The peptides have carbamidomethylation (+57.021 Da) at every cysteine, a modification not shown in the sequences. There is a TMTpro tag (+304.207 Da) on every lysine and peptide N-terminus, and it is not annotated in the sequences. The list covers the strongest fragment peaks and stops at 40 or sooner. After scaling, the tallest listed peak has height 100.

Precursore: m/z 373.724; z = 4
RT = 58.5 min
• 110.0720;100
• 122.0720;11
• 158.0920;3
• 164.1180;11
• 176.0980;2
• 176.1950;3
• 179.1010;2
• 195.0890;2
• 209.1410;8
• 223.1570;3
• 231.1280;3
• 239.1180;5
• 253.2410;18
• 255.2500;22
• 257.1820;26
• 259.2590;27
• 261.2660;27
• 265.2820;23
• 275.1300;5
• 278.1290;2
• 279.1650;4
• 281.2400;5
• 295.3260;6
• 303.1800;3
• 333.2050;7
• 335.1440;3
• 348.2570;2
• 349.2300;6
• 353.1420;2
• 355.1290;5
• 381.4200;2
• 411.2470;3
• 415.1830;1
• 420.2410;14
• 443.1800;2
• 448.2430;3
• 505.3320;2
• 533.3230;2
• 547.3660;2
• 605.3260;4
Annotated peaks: 411.2470 -> y3 +HVR, 605.3260 -> y5 +GH, 420.2410 -> b1 +D, 533.3230 -> b2 +L, 158.0920 -> y1-17, 505.3320 -> a2, 110.0720 -> imm(H)
First choice: DLILQGHHVR 90%
Modified residues: only the fixed ones
Molecular formula: C60[13C]7H111N19[15N]2O17
Neutral mass: 1490.867 Da
Stretches of unproven order: I3-Q5, G6-H7, H8-R10

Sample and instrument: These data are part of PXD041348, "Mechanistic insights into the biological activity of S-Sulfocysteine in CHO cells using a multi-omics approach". Sample source (organism): Cricetulus griseus. Recorded for this sample: run type: fraction series; strain: CHO-K1 GS; material: cells; extract: tryptic peptides, high pH reversed-phase fraction; fraction: fraction 3. The protein sample was treated with trypsin for digestion. The peptides were measured on timsTOF Pro.